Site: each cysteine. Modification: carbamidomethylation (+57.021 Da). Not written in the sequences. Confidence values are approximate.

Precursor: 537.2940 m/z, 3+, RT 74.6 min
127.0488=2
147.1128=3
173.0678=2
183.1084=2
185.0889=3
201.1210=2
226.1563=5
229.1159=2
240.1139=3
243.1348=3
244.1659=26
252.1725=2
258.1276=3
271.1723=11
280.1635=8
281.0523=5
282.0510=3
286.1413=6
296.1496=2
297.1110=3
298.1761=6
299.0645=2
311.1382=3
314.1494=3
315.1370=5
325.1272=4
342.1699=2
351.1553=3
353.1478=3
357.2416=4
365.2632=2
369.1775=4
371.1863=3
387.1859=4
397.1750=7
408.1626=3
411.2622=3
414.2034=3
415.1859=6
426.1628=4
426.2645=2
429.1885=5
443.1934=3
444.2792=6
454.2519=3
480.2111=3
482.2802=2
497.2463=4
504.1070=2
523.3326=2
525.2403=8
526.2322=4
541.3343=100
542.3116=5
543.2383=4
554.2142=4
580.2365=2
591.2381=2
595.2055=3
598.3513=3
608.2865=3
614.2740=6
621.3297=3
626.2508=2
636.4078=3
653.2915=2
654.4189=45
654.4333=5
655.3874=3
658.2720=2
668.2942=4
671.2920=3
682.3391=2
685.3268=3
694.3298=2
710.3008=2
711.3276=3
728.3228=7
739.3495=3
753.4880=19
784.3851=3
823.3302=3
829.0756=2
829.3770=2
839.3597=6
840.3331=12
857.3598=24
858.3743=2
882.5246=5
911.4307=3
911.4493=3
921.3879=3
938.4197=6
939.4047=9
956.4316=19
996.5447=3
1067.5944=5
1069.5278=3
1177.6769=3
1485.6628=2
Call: GDLEQANEVLPSIPK, 99%
Modified residues: none | Chemical formula: C70H116N18O25 | Theoretical neutral mass: 1608.8359 Da | Precursor mass error: +15.1 ppm | Bond coverage: 11 of 14 | Neutral mass: 1608.860 Da | Residues whose order the peaks leave open: G1-L3, S12-I13
Identified fragments: 147.11: y1, 244.17: y2, 444.28: y4, 541.33: y5, 271.17: y5++, 654.42: y6, 753.49: y7, 882.52: y8, 1067.59: y10, 286.14: b3, 415.19: b4, 543.24: b5, 614.27: b6, 728.32: b7, 857.36: b8, 956.43: b9, 1069.53: b10, 226.16: y2-H2O, 426.26: y4-H2O, 523.33: y5-H2O, 636.41: y6-H2O, 1177.68: y11-H2O, 397.18: b4-H2O, 525.24: b5-H2O, 710.30: b7-H2O, 839.36: b8-H2O, 840.33: b8-NH3, 938.42: b9-H2O, 939.40: b9-NH3, 387.19: a4, 229.12: internal-DL, 243.13: internal-LE, 280.16: internal-LPS-H2O, 298.18: internal-LPS, 411.26: internal-LPSI

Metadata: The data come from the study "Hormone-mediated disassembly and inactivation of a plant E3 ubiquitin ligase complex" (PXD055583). The sample was prepared from Arabidopsis thaliana. Enzyme: trypsin. These spectra were measured on TripleTOF 5600.